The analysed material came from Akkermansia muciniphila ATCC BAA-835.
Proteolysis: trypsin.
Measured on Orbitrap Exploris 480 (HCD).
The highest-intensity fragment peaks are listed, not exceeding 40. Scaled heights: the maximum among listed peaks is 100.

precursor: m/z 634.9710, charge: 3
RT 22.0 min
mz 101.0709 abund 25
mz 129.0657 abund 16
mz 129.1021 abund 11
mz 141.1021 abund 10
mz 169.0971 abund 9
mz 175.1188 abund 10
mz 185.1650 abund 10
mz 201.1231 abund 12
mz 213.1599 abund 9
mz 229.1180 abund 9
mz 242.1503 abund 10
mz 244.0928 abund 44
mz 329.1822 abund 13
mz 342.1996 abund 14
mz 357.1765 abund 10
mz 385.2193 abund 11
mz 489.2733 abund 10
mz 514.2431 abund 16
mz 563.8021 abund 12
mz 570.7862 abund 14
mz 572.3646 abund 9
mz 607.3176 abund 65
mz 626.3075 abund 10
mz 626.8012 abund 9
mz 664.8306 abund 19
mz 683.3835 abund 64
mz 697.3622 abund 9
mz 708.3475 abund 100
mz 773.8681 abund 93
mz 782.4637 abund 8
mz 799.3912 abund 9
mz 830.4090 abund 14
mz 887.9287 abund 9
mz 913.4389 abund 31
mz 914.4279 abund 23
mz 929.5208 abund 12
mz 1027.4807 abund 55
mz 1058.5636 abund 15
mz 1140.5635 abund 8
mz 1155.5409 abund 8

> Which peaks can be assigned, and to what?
{"y1 +R": 175.1188, "y4 +RQL": 572.3646, "y10^2": 563.8021, "y11^2 +S": 607.3176, "y12^2 +D": 664.8306, "y13^2 +S": 708.3475, "y14^2 +M": 773.8681, "y15^2 +L": 830.4090, "y16^2 +D": 887.9287, "b2 +GA": 129.0657, "b3 +D": 244.0928, "b4 +L": 357.1765, "y17-H2O^2": 914.4279, "a2": 101.0709, "a4": 329.1822, "int. PA-CO": 141.1021, "int. PA": 169.0971, "int. DL-CO": 201.1231, "int. DL": 229.1180, "int. QL": 242.1503}

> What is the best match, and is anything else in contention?
1) GADLMSDSPAAAEDRQLR (0.99)
Likely co-fragmented peptide: VLEFVPGEKPR (2+, m/z 635.86): b2 213.1599, b3 342.1996, b4 489.2733, y6 683.3835, y8 929.5208, y9 1058.5636